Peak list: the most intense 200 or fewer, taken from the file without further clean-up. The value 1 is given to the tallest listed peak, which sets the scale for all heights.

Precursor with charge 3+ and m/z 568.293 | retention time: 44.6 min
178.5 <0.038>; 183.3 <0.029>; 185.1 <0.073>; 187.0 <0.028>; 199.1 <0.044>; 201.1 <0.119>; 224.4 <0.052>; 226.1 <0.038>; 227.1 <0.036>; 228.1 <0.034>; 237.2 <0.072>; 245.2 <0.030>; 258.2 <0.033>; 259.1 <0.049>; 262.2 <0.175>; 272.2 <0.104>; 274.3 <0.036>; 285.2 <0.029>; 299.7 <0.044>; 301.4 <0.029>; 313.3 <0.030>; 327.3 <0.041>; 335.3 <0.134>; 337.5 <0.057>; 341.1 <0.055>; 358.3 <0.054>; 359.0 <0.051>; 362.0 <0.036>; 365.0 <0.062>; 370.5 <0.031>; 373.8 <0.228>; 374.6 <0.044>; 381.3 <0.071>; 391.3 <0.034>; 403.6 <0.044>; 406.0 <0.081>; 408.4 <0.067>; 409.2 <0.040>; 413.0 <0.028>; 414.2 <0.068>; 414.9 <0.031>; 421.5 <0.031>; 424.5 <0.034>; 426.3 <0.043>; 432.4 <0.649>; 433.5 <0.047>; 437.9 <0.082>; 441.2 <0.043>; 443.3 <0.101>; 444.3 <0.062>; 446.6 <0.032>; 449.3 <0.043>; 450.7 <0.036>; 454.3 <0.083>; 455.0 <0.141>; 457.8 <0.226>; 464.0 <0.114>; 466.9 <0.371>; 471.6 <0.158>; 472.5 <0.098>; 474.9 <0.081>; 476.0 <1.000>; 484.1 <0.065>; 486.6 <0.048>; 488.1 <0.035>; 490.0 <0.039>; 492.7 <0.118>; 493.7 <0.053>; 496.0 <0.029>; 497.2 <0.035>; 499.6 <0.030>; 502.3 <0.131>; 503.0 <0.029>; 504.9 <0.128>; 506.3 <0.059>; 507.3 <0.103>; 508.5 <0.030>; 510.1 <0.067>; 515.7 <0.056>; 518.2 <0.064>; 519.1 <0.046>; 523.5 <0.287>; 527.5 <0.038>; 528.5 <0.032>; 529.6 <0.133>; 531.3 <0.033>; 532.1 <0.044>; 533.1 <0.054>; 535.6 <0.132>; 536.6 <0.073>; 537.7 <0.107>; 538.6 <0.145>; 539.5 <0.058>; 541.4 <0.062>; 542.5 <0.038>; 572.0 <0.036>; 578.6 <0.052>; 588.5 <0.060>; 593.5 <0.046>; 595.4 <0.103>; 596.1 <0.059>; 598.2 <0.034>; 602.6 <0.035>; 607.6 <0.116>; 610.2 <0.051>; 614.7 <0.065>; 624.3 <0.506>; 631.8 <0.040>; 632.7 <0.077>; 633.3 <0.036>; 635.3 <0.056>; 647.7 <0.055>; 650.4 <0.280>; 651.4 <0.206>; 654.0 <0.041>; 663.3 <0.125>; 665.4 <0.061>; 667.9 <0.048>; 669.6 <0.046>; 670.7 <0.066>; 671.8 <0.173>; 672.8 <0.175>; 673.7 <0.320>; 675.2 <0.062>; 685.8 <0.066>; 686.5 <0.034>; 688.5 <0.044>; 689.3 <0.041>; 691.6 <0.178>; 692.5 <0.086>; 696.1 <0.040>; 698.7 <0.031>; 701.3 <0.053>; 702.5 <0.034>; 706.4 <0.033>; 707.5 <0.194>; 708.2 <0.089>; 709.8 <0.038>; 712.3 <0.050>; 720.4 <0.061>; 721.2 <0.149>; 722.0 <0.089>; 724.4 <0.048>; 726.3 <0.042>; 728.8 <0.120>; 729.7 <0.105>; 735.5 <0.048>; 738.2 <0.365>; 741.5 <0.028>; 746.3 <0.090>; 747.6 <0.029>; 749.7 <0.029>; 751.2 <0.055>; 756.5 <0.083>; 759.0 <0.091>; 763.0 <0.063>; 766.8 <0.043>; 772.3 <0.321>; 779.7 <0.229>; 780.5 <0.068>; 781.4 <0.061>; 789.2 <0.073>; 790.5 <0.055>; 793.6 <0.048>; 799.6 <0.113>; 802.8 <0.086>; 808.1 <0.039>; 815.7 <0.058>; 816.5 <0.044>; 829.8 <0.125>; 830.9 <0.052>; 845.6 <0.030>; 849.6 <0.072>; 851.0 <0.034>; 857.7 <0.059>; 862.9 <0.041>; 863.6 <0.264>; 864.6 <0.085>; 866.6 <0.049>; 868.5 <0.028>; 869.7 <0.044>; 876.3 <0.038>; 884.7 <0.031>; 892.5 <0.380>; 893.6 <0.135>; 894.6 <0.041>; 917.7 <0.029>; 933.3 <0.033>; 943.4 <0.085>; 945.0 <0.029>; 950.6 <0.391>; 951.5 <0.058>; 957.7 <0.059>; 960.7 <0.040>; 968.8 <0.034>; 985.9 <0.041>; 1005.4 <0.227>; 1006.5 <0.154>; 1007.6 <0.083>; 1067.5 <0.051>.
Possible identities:
1) VEEVGGKEEGGLKESR [99%]
Modifications: none
Molecular formula: C70H119N21O28
Bond coverage: 6 of 15
Protein match: Neurofilament medium polypeptide (NEFM, O77788)
Location: 792-807
Observed mass: 1701.857 Da
Residues the ladder does not order: V1-E2, G6-E9, G10-E14, S15-R16
Annotation: {"201.1": "a_2", "262.2": "y_2", "358.3": "b_3", "373.8": "y_7 2+", "595.4": "y_11 2+", "624.3": "y_12 2+", "673.7": "y_13 2+", "738.2": "y_14 2+", "746.3": "y_7"}

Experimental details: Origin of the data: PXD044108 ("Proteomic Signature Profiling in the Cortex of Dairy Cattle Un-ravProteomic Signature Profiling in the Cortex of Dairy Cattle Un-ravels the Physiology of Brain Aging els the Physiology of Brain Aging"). The sample material stems from Bos taurus. Experimental condition: material: brain cortex; health: healthy; treatment: aged (16-24 years). Peptides were generated by digestion with trypsin. Measured on LTQ Orbitrap (CID). Fragment tolerance: 0.5 m/z.